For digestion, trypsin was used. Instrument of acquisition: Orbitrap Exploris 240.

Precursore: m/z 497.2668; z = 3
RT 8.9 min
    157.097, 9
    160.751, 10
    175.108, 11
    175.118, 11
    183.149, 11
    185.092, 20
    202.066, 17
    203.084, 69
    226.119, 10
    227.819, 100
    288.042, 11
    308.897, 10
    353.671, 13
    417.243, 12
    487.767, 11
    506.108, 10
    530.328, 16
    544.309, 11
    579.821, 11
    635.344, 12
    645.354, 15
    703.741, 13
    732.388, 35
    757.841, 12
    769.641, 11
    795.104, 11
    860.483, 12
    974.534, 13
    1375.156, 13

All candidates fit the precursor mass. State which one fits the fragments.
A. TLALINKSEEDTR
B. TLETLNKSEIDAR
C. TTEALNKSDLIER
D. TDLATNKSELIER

C (TTEALNKSDLIER).

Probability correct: 0.99
Interpreted peaks: 175.118 is y1, 417.243 is y3, 530.328 is y4, 645.354 is y5, 732.388 is y6, 860.483 is y7, 974.534 is y8, 487.767 is y8++, 544.309 is y9++, 579.821 is y10++, 635.344 is y11-H2O++, 185.092 is b2-H2O, 175.108 is a2